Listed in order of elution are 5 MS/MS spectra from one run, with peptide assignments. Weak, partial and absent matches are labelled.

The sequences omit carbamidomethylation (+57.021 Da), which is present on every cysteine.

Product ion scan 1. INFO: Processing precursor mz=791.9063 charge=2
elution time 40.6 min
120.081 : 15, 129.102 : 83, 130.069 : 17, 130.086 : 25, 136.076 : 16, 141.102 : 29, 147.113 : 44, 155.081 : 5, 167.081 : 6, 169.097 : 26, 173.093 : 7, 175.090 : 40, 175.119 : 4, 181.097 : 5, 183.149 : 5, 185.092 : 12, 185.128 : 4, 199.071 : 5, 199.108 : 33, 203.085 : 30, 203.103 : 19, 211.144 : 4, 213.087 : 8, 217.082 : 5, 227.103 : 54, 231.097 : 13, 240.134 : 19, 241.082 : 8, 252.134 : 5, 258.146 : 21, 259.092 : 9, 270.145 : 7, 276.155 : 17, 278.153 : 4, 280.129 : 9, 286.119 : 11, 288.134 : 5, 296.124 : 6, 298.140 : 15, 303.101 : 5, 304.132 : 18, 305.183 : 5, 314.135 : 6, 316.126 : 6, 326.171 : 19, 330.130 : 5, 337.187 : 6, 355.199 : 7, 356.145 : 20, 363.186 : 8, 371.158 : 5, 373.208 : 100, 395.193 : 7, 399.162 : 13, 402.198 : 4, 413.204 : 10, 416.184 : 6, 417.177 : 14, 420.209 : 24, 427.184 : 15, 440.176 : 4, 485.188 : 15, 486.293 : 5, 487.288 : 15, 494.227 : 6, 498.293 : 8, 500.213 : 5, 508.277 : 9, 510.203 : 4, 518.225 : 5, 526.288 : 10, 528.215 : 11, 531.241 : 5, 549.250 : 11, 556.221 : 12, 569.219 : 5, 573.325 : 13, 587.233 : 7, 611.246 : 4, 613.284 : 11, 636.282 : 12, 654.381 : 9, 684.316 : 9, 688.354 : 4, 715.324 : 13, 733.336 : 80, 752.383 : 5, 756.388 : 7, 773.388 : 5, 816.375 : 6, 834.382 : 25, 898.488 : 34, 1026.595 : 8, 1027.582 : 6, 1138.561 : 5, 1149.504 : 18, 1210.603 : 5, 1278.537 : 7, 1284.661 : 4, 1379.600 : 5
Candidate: APEEEKPLDSLPEK as its M+1 isotope
Match probability: 0.99
Protein's organism: Treponema denticola
Order not fixed by the main ion series: A1-P2, P7-L8
Peaks accounted for: y3 373.208; y1-H2O 129.102; y1 147.113; y8 898.488; a2 141.102; b2 169.097; y1-NH3 130.086; y2-H2O 258.146; int. PEE 356.145; int. PLD 326.171; y2 276.155; b3 298.140; int. PEEE 485.188; b4 427.184; y5 573.325; b5 556.221; int. PEEEK 613.284; int. PLDS 413.204; int. PLDSL 526.288; b3-H2O 280.129; b6 684.316; y3-H2O 355.199; a3 270.145; y4 486.293; y6 688.354; y11 1284.661

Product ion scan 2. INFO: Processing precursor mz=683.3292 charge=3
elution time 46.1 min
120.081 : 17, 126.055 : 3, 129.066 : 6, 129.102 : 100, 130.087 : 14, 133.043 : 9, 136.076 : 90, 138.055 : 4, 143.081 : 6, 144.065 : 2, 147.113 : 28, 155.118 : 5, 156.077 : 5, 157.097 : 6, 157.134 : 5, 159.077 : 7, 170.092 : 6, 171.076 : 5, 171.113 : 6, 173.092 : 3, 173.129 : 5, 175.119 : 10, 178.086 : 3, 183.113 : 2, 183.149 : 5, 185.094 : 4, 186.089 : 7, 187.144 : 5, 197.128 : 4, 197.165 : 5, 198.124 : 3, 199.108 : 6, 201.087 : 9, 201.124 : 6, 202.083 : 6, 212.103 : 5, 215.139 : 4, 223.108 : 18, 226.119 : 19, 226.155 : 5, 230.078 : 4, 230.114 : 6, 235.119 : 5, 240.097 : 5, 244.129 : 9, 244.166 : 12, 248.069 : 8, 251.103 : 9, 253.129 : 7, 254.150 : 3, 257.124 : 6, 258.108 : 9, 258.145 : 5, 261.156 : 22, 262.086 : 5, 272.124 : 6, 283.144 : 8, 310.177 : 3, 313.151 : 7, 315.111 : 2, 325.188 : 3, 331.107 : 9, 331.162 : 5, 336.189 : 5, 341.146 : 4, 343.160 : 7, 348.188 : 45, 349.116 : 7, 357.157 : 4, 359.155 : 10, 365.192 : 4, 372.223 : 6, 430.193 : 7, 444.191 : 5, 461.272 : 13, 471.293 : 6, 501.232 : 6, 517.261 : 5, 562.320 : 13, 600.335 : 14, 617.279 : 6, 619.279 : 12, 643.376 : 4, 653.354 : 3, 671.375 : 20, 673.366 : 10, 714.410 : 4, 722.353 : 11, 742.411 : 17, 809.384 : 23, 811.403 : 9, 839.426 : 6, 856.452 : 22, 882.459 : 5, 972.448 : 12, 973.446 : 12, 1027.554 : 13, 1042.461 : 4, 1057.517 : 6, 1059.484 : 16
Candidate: KISAAEAANMSYSCTISNK as its M+2 isotope
Match probability: 0.99
Protein's organism: Treponema denticola
Order not fixed by the main ion series: K1-A5
Peaks accounted for: y1-H2O 129.102; imm(Y) 136.076; y3 348.188; y1 147.113; y7 809.384; b9 856.452; y2 261.156; b7 671.375; int. SY-CO 223.108; b8 742.411; y9 1059.484; b6 600.335; y1-NH3 130.087; y5 562.320; y4 461.272; y8 isotope 973.446; y8 972.448; y6 722.353; int. SAAE 359.155; int. SY 251.103; imm(C(cam)) 133.043; y2-NH3 244.129; int. AE 201.087; int. SCT-H2O 331.107; int. SC 248.069; int. AN 186.089; int. SCT 349.116; int. AAEA 343.160; int. SA 159.077; int. AAN 257.124; int. AA 143.081; int. AAE 272.124; b9-NH3 839.426; int. IS 201.124; int. SAA 230.114; int. SN 202.083; b5 471.293; int. CT 262.086; b7++ 336.189; int. IS-CO 173.129; int. TI-CO 187.144; int. SAA-H2O 212.103; y3-NH3 331.162; a8 714.410; int. TI-H2O 197.128; int. TI 215.139; a7 643.376; y9-NH3 1042.461; int. AE-CO 173.092; int. IS-H2O 183.113

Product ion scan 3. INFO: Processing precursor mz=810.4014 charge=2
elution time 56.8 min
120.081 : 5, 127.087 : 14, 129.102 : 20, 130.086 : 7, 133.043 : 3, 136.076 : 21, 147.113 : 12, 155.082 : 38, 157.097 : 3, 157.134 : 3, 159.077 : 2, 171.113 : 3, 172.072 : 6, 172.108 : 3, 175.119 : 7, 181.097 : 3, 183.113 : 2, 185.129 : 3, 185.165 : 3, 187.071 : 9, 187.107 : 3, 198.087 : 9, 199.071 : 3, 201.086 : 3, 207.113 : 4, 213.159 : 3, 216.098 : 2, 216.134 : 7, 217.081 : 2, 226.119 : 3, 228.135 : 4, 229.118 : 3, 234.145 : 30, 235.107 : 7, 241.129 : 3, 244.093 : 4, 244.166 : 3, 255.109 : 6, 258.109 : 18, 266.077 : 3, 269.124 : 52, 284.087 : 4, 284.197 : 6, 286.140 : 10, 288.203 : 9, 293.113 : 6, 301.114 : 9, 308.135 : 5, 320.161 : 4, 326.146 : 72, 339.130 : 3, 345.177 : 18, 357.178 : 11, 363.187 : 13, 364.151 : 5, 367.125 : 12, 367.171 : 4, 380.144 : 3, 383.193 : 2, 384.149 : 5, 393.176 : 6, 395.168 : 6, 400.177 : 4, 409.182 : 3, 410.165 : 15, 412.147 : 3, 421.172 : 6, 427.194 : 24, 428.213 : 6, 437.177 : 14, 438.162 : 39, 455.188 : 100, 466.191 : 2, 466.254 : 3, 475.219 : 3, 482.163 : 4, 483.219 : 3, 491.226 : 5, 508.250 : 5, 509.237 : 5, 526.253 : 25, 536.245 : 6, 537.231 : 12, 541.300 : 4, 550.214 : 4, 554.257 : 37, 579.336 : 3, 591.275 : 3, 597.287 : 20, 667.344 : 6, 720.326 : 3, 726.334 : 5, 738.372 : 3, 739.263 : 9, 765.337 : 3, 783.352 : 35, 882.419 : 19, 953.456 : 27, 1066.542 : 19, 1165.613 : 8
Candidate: (+26)-AGNGEVIAVGEAYESK
Match probability: 0.85
Protein's organism: Treponema denticola
Order not fixed by the main ion series: A1-G2
Peaks accounted for: b5 455.188; b4 326.146; b3 269.124; b5-NH3 438.162; b2 155.082; b6 554.257; y7 783.352; y2 234.145; y9 953.456; y4 526.253; a5 427.194; imm(Y) 136.076; y5 597.287; y1-H2O 129.102; y10 1066.542; y8 882.419; int. GEA 258.109; y3-H2O 345.177; a2 127.087; b5-H2O 437.177; y3 363.187; b6-NH3 537.231; y1 147.113; int. AVGE 357.178; int. GEV 286.140; int. GE 187.071; int. NGE 301.114; y11 1165.613; y2-H2O 216.134; int. AY 235.107; y1-NH3 130.086; b7 667.344; int. YE 293.113; int. GN 172.072; b6-H2O 536.245; int. GEAY 421.172; int. VIA 284.197; int. EAY 364.151; y6 726.334; b4-H2O 308.135; int. AY-CO 207.113; int. AVG 228.135; int. EA 201.086; int. VI 213.159; int. VG 157.097; int. IA 185.129; int. EV 229.118; y7-H2O 765.337; int. AV 171.113; a3 241.129; int. YES 380.144; int. VI-CO 185.165; b8 738.372; int. ES-H2O 199.071; int. IA-CO 157.134; int. GE-CO 159.077; int. ES 217.081

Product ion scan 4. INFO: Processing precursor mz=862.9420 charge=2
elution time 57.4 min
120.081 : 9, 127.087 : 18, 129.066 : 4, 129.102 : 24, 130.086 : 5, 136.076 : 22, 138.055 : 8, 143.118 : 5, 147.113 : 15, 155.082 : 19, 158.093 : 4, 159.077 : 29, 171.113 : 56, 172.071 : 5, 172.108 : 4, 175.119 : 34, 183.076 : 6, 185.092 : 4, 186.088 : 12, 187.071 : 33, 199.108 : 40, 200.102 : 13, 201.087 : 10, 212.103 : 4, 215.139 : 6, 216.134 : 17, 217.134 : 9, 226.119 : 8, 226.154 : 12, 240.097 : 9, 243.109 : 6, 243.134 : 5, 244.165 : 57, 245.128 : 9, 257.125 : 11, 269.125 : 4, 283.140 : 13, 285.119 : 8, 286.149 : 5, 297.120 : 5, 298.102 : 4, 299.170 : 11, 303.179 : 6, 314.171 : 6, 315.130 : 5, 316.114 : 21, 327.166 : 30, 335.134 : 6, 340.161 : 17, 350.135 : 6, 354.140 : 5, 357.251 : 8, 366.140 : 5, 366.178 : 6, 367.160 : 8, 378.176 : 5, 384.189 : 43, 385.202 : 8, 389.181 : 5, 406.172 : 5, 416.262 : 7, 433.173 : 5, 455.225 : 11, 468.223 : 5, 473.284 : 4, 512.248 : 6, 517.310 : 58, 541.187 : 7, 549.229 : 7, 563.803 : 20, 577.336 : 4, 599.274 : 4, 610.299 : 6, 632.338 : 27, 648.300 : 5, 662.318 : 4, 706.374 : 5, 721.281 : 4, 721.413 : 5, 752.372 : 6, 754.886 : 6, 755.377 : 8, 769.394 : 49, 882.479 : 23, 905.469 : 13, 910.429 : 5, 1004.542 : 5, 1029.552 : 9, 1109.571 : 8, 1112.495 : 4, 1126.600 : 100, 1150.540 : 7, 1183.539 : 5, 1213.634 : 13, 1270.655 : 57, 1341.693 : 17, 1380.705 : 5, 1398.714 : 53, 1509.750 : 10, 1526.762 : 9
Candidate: (+26)-TAQGAGSPFLHDTLQR
Match probability: 0.90
Protein's organism: Treponema denticola
Order not fixed by the main ion series: T1-A2
Peaks accounted for: y9 1126.600; y4 517.310; y11 1270.655; a2 171.113; y13 1398.714; y6 769.394; b4 384.189; b2 199.108; y1 175.119; b3 327.166; y5 632.338; y7 882.479; y9++ 563.803; y12 1341.693; y10 1213.634; int. AQ 200.102; int. QG 186.088; a3 299.170; int. AQG 257.125; b5 455.225; y14-NH3 1509.750; y8 1029.552; int. PF 245.128; imm(F) 120.081; int. PF-CO 217.134; y14 1526.762; y9-NH3 1109.571; b4-NH3 367.160; y14-NH3++ 755.377; y3 416.262; y2 303.179; b4-H2O 366.178; int. PFLHD 610.299; int. TL 215.139; b6 512.248; y6-NH3 752.372; y14-H2O++ 754.886; y13-H2O 1380.705; int. HDT 354.140; y2-NH3 286.149; int. GSPF 389.181; b7 599.274; y1-NH3 158.093; int. AQ-CO 172.108; int. GA 129.066; int. SP 185.092

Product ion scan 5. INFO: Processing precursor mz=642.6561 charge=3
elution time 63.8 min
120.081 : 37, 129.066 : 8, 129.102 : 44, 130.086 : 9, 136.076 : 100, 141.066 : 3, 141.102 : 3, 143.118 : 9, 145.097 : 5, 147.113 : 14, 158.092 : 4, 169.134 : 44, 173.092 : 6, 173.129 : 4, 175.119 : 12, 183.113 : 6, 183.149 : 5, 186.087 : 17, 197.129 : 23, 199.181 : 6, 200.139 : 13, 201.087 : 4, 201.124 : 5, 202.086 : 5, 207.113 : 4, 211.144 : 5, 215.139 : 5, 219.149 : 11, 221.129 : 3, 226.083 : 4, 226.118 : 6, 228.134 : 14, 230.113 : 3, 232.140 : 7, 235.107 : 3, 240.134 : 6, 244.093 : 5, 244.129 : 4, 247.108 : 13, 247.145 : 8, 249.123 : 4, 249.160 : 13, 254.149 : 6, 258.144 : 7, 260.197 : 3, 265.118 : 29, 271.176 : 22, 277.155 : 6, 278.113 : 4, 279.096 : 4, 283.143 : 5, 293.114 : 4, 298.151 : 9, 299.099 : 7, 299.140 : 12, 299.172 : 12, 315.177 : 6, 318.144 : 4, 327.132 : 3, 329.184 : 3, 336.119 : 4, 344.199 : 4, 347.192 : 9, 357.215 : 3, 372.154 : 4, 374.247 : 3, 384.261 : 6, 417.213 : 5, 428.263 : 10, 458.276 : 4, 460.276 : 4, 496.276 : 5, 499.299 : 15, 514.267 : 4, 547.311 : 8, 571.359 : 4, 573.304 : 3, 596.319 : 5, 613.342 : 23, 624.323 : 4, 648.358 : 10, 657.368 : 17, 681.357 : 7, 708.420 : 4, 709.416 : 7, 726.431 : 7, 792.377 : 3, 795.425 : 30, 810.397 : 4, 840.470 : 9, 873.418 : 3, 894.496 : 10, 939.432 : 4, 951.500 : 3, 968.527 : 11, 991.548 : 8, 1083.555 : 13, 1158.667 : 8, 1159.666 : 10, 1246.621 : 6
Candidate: EKAAYFYIEEGSYNLK as its M+1 isotope
Match probability: 0.80
Peaks accounted for: imm(Y) 136.076; y1-H2O 129.102; imm(F) 120.081; int. KAA 271.176; y1 147.113; y1-NH3 130.086; b2 258.144; y6 681.357; b2-H2O 240.134; y8 939.432; y7 810.397; y3-NH3 357.215; b3 329.184; y7-H2O 792.377; b7 873.418; y2 260.197

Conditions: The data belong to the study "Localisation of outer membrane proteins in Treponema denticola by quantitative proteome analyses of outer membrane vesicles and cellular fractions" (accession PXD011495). Sample: Treponema denticola ATCC 35405. Label-free proteomics of Treponema denticola outer membrane vesicles and cellular fractions to localise outer membrane proteins and lipoproteins. Whole cell samples are compared with other fractions across replicates. Conditions of this sample: strain: ATCC 35405. The proteins underwent trypsin digestion. Instrument: Q Exactive.